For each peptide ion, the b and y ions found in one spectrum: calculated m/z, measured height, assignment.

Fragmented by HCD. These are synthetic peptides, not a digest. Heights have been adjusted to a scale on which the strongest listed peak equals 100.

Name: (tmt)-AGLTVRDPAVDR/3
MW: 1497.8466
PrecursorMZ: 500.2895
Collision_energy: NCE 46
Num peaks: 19
175.119 100 y1
279.156 3 y5²⁺
290.146 8 y2
301.207 11 b1
358.229 36 b2
389.214 6 y3
414.269 10 b6²⁺
460.251 12 y4
464.254 1 y8²⁺
471.313 43 b3
471.782 24 b7²⁺
520.309 4 b8²⁺
555.827 7 b9²⁺
557.304 100 y5
572.361 36 b4
599.831 1 y11²⁺
662.875 1 b11²⁺
671.429 7 b5
672.331 3 y6

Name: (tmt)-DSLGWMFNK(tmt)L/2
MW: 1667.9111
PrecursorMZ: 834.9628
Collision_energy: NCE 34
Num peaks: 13
345.197 100 b1
432.229 100 b2
489.360 72 y2
545.313 73 b3
602.335 88 b4
603.403 71 y3
750.471 68 y4
769.416 86 b9²⁺
788.414 91 b5
881.512 54 y5
919.455 71 b6
1067.591 52 y6
1124.612 67 y7

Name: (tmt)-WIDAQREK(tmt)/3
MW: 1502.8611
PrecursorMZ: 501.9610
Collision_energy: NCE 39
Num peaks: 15
331.213 4 y3²⁺
376.276 27 y1
395.243 3 y4²⁺
416.250 20 b1
430.761 100 y5²⁺
488.275 8 y6²⁺
500.282 6 b6²⁺
505.318 21 y2
529.334 10 b2
544.817 9 y7²⁺
644.361 55 b3
715.398 13 b4
843.456 5 b5
860.515 2 y5
1088.626 2 y7

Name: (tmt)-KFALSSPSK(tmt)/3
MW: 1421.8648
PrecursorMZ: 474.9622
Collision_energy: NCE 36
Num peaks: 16
280.684 55 y3²⁺
288.689 2 b3²⁺
324.200 3 y4²⁺
376.276 36 y1
388.747 2 b5²⁺
424.258 1 y6²⁺
463.308 66 y2
505.334 43 b2
560.361 100 y3
576.371 95 b3
647.393 19 y4
689.455 17 b4
734.425 21 y5
776.487 6 b5
847.509 2 y6
863.519 4 b6

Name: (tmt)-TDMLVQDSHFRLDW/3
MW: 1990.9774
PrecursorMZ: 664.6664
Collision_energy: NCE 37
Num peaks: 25
205.097 7 y1
320.124 5 y2
331.218 4 b1
437.222 14 y6²⁺
446.245 58 b2
480.738 9 y7²⁺
538.251 3 y8²⁺
577.285 100 b3
589.309 10 y4
628.811 2 b9²⁺
651.815 1 y10²⁺
690.369 98 b4
702.345 1 b10²⁺
736.378 23 y5
780.396 2 b11²⁺
789.438 25 b5
873.437 10 y6
894.451 3 b13²⁺
917.496 3 b6
960.469 14 y7
1032.523 7 b7
1075.496 12 y8
1119.555 3 b8
1203.554 8 y9
1302.623 1 y10

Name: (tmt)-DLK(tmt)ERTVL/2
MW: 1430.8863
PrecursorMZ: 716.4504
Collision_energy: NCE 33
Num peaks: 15
231.170 1 y2
345.197 20 b1
458.281 2 b2
472.794 2 b4²⁺
487.813 5 y6²⁺
488.319 17 y4
544.355 100 y7²⁺
550.845 27 b5²⁺
601.369 16 b6²⁺
617.362 5 y5
650.903 35 b7²⁺
815.539 3 b3
944.582 9 b4
974.620 3 y6
1087.704 11 y7

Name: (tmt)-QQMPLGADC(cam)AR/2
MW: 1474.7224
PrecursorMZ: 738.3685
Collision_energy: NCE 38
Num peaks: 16
175.119 39 y1
246.156 10 y2
358.229 63 b1
406.187 100 y3
486.287 84 b2
521.214 9 y4
617.328 70 b3
649.272 10 y6
714.381 5 b4
827.465 20 b5
859.409 63 y8
884.486 10 b6
955.523 11 b7
990.450 17 y9
1070.550 24 b8
1118.508 16 y10

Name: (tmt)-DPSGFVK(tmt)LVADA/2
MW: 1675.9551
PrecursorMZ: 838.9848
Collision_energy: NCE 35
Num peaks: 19
345.197 100 b1
423.268 2 y6²⁺
442.250 3 b2
529.282 3 b3
586.303 5 b4
595.353 45 b7²⁺
651.895 59 b8²⁺
666.890 15 y11²⁺
701.429 58 b9²⁺
733.372 10 b5
736.948 27 b10²⁺
794.461 83 b11²⁺
832.440 11 b6
845.529 19 y6
944.598 4 y7
1148.688 5 y9
1189.698 1 b7
1235.720 3 y10
1332.772 33 y11

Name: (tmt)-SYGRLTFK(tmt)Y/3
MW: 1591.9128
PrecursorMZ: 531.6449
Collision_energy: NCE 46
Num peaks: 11
182.081 18 y1
317.202 84 b1
347.198 31 b4²⁺
480.266 73 b2
537.287 73 b3
539.339 100 y2
638.866 14 y8²⁺
686.407 69 y3
787.455 61 y4
900.539 22 y5
1054.588 22 b7